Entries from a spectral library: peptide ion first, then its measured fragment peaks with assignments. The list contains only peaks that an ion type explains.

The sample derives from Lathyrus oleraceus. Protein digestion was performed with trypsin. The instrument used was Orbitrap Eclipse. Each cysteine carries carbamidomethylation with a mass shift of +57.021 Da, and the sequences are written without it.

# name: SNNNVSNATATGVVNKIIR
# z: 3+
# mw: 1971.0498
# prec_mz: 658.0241
peak_mz	Relative	annotation
175.118	14.0	y1
202.081	24.3	b2
229.093	9.7	internal NN
413.139	10.6	b4-17
430.167	8.9	b4
500.321	11.3	y9^2+
529.238	8.9	b5
586.361	18.8	y11^2+
621.878	14.6	y12^2+
643.425	13.9	y5
678.901	17.9	y13^2+
713.409	11.1	y14-18^2+
722.418	100.0	y14^2+
742.492	25.6	y6
771.952	22.3	y15^2+
828.973	17.7	y16^2+
885.995	11.6	y17^2+
898.582	35.9	y8
999.630	45.3	y9
1070.666	32.3	y10
1171.713	26.0	y11
1443.824	10.2	y14
Certainty: confident

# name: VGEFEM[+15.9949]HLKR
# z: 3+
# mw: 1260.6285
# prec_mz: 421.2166
peak_mz	Relative	annotation
102.055	13.2	E immonium
120.081	91.3	F immonium
129.102	27.4	a2
157.097	15.4	b2
175.119	67.6	y1
303.214	36.9	y2
318.701	21.5	y5-64^2+
334.140	13.3	internal GEF
350.700	19.8	y5^2+
383.223	14.7	y6-64^2+
406.217	14.5	y6-18^2+
415.221	15.8	y6^2+
416.298	43.0	y3
456.757	71.0	y7-64^2+
488.756	55.4	y7^2+
549.789	100.0	y9-64^2+
553.358	67.0	y4
581.787	75.6	y9^2+
636.394	73.5	y5-64
700.390	24.2	y5
765.435	53.0	y6-64
829.433	25.2	y6
912.503	35.7	y7-64
976.500	15.6	y7
Certainty: confident

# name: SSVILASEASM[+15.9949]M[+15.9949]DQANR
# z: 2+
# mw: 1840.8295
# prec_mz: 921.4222
peak_mz	Relative	annotation
175.119	14.1	y1
227.176	12.4	internal IL
256.129	100.0	b3-18
274.140	39.5	b3
289.163	14.4	y2
359.231	18.0	a4
360.199	17.1	y3
369.213	18.1	b4-18
387.225	58.0	b4
482.298	13.4	b5-18
488.259	31.5	y4
500.308	18.4	b5
553.333	15.6	b6-18
984.387	34.7	y8
991.428	27.2	y9-64
992.432	28.7	y9-64 isotope
1055.425	31.6	y9
1184.459	12.8	y10
1207.507	31.8	y11-64
1271.506	35.2	y11
1278.535	25.4	y12-64
1342.535	25.5	y12
Certainty: confident